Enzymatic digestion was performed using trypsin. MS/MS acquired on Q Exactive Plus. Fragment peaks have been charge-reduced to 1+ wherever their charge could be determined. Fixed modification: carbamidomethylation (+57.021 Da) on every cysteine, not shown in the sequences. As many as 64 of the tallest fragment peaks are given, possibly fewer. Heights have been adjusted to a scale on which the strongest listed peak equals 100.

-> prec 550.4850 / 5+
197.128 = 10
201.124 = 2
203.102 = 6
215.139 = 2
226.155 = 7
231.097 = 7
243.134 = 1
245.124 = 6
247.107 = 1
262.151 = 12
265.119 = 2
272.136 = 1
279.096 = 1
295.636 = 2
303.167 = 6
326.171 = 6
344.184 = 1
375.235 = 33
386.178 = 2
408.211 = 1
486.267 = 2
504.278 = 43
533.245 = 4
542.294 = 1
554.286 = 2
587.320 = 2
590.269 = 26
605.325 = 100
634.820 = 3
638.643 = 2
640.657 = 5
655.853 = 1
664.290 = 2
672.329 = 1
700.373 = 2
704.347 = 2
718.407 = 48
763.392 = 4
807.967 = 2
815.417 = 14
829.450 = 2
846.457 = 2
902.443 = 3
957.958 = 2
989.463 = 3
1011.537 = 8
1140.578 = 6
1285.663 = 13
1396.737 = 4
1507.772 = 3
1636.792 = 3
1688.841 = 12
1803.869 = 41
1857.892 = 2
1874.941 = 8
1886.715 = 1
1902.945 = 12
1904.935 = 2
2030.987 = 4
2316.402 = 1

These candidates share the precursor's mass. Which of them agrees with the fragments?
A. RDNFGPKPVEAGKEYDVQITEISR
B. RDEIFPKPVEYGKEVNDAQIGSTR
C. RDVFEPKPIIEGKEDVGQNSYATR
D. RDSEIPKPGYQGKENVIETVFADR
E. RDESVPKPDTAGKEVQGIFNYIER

Selected: A, RDNFGPKPVEAGKEYDVQITEISR. Number of matched b and y ions: 24 for A, 2 for B, 1 for C, 1 for D and 2 for E.

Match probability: 99%
Fragment ions: 197.13 internal PV, 201.12 internal IS, 203.10 internal TE-CO, 215.14 internal IT, 226.16 internal PK, 231.10 internal TE, 243.13 internal EI, 245.12 y2-NH3, 262.15 y2, 272.14 b2, 279.10 internal YD, 295.64 b5++, 303.17 y5++, 326.17 internal PVE, 344.18 internal ITE, 375.24 y3, 386.18 b3, 408.21 b7++, 486.27 y4-H2O, 504.28 y4, 533.25 b4, 587.32 y5-H2O, 590.27 b5, 605.33 y5, 634.82 b12++, 718.41 y6, 763.39 b14++, 815.42 b7, 829.45 y7-NH3, 846.46 y7, 902.44 b16++, 1011.54 b9, 1140.58 b10, 1396.74 b13, 1507.77 b14-H2O, 1688.84 b15, 1803.87 b16, 1874.94 a17, 1902.95 b17, 2030.99 b18